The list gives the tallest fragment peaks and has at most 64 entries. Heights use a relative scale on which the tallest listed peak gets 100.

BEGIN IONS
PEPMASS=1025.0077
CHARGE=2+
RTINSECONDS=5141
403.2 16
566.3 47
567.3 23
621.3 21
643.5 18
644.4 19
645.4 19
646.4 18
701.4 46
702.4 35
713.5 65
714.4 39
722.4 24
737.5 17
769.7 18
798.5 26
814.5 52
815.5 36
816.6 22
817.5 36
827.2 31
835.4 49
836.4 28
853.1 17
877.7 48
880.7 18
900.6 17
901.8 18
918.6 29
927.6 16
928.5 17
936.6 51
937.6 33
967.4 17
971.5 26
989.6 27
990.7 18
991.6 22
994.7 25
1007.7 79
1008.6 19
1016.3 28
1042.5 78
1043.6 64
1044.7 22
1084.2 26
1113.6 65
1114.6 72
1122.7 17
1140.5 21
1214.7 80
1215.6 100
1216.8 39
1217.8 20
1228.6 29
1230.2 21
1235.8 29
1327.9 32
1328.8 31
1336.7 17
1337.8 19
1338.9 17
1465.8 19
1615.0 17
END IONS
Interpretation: GMFVADTLTADLTFYANAK
ID confidence: 0.99
Mods: none | Molecular formula: C93H141N21O29S | Intensity explained: 56% | Backbone bonds with an ion: 11 of 18 | Stretches of unproven order: G1-V4, A5-D6, A16-K19
Assignments: 403.2 -> y4, 566.3 -> y5, 567.3 -> y5+i, 621.3 -> b6, 713.5 -> y6, 714.4 -> y6+i, 722.4 -> b7, 814.5 -> y7, 817.5 -> b8-18, 835.4 -> b8, 836.4 -> b8+i, 918.6 -> b9-18, 927.6 -> y8, 936.6 -> b9, 937.6 -> b9+i, 989.6 -> b10-18, 990.7 -> b10-18+i, 1007.7 -> b10, 1008.6 -> b10+i, 1016.3 -> precursor-18^2, 1042.5 -> y9, 1043.6 -> y9+i, 1113.6 -> y10, 1122.7 -> b11, 1214.7 -> y11, 1235.8 -> b12, 1327.9 -> y12, 1328.8 -> y12+i, 1336.7 -> b13, 1465.8 -> b14-18, 1615.0 -> y15

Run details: Sample source (organism): Cutibacterium granulosum DSM 20700. The digesting enzyme was trypsin. Spectra were recorded on Orbitrap Fusion Lumos using CID fragmentation. Expect fragment mass errors of up to 0.5 m/z.